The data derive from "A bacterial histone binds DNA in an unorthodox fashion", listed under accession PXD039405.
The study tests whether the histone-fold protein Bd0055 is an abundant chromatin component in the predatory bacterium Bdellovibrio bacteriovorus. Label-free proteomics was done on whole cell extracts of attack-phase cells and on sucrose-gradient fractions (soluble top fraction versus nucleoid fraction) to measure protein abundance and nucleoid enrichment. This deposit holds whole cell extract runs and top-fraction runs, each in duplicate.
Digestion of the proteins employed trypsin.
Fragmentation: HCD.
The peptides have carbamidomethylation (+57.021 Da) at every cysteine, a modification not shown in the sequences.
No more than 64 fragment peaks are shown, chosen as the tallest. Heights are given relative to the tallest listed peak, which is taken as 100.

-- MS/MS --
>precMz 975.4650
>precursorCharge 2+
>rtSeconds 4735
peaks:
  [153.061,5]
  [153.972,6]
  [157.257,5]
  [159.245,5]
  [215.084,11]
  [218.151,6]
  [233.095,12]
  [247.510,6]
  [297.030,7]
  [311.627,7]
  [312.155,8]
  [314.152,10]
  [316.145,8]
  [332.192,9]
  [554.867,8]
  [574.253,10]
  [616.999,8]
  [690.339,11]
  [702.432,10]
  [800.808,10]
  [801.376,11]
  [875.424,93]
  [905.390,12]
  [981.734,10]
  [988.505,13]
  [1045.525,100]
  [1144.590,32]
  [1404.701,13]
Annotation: 218.151 = y2 +AK, 332.192 = y3 +N, 690.339 = y7, 875.424 = y9 +GQ, 988.505 = y10 +I, 1045.525 = y11 +G, 1144.590 = y12 +V, 233.095 = b2 +MT, 905.390 = b9, 801.376 = y8-NH3, 215.084 = b2-H2O, 314.152 = b3-H2O
Candidate: MTVDTSGNVGIGQATDANAK (90%)
Elemental formula: C78H132N24O32S; Theoretical neutral mass: 1948.9160 Da; Error: -0.3 ppm; Cleavages seen: 8 of 19; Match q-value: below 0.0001; Taxon: Bdellovibrio bacteriovorus; Measured neutral mass: 1948.915 Da; Order not fixed by the main ion series: M1-T2, V3-N8, G12-Q13, A14-A17, A19-K20